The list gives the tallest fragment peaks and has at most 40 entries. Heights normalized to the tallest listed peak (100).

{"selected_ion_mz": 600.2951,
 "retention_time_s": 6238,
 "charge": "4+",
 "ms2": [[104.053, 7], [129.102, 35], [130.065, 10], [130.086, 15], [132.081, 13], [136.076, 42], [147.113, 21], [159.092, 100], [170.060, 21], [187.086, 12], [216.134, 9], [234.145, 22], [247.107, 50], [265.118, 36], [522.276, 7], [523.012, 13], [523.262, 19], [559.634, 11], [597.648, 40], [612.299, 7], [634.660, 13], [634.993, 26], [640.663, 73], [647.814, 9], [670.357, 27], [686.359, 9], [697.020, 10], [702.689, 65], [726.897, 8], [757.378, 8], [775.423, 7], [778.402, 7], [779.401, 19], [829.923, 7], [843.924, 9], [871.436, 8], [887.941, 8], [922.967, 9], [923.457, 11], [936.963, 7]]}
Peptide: EYWENLRIASGRPYNPSMSK
How sure: 90%
Theoretical neutral mass: 2397.1536 Da; Precursor mass error: -0.9 ppm; Backbone bonds with an ion: 8 of 19; Protein match: Betaine--homocysteine S-methyltransferase 1 (BHMT, Q93088); Residues: 350-369; Precursor neutral mass: 2397.151 Da; Order not fixed by the main ion series: E1-Y2, L6-I8, S10-M18
Marked peaks:
m/z 104.053: Imm-M
m/z 129.102: y1-H2O
m/z 130.086: y1-NH3
m/z 136.076: Imm-Y
m/z 147.113: y1
m/z 159.092: Imm-W
m/z 216.134: y2-H2O
m/z 234.145: y2
m/z 265.118: a2
m/z 559.634: y15+++
m/z 597.648: y16+++
m/z 612.299: y11++
m/z 640.663: y17+++
m/z 647.814: y12++
m/z 702.689: y18+++

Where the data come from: Organism of origin: Homo sapiens. Sample conditions: method: Q Exactive, LC-MS/MS. Protease used: trypsin. For these spectra the fragmentation method was HCD.